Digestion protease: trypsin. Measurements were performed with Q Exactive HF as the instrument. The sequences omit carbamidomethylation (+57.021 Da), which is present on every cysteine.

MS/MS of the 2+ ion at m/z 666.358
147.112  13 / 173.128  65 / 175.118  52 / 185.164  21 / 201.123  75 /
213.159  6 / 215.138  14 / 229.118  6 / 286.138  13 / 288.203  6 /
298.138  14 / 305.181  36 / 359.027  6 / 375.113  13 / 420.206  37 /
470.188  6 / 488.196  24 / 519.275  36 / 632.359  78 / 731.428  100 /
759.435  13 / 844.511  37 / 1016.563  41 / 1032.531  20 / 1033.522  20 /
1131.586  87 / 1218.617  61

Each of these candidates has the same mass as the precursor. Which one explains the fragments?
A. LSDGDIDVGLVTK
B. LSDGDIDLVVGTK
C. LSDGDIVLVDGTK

Best fit: C

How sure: 0.99
Annotation:
ion	m/z
y1	147.11
a2	173.13
int IV-CO	185.16
b2	201.12
int IV	213.16
int DI	229.12
int GDI	286.14
b3-H2O	298.14
y3	305.18
int SDGD	375.11
y4	420.21
b5-H2O	470.19
b5	488.20
y5	519.28
y6	632.36
y7	731.43
y8	844.51
y10	1016.56
y11	1131.59
y12	1218.62